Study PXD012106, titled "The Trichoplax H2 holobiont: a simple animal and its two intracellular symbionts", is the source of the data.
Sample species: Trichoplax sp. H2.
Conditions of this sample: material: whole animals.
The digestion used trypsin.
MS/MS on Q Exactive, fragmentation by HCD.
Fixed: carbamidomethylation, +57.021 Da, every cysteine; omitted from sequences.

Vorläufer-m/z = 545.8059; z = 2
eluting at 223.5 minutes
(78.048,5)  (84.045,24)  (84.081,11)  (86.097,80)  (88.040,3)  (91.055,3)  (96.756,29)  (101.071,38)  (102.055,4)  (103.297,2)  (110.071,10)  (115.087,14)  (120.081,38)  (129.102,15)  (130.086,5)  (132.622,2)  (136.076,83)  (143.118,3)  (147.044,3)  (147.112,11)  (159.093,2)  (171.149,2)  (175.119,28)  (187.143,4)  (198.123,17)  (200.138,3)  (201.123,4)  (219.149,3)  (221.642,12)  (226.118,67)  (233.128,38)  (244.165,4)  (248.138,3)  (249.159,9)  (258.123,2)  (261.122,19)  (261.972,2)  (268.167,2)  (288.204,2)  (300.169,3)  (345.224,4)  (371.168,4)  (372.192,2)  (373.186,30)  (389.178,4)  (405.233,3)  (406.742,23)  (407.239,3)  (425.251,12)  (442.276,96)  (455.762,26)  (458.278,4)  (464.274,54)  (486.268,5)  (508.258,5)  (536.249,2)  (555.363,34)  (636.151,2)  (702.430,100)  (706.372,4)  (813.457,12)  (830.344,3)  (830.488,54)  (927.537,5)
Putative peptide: YPQFIPGIR, probability 99%
Theoretical neutral mass: 1089.5971 Da
Precursor mass error: +0.1 ppm
Bonds covered: 8 of 8
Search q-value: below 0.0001
Protein match: Adenosylhomocysteinase (TRIADDRAFT_63278, B3RVD8)
Order not shown by the fragments: none
Peak identities: 84.045 is imm(Q-17) | 86.097 is imm(L/I) | 101.071 is imm(Q) | 120.081 is imm(F) | 136.076 is imm(Y) | 175.119 is y1 | 198.123 is internal-PQ-28 | 221.642 is y4^2 | 226.118 is internal-PQ | 233.128 is a2 | 261.122 is b2 | 268.167 is internal-IPG | 288.204 is y2 | 345.224 is y3 | 371.168 is b3-18 | 373.186 is internal-PQF | 389.178 is b3 | 407.239 is y7-17^2 | 425.251 is y4-17 | 442.276 is y4 | 455.762 is y8-17^2 | 464.274 is y8^2 | 486.268 is internal-PQFI | 508.258 is a4 | 536.249 is b4 | 555.363 is y5 | 702.430 is y6 | 813.457 is y7-17 | 830.488 is y7 | 927.537 is y8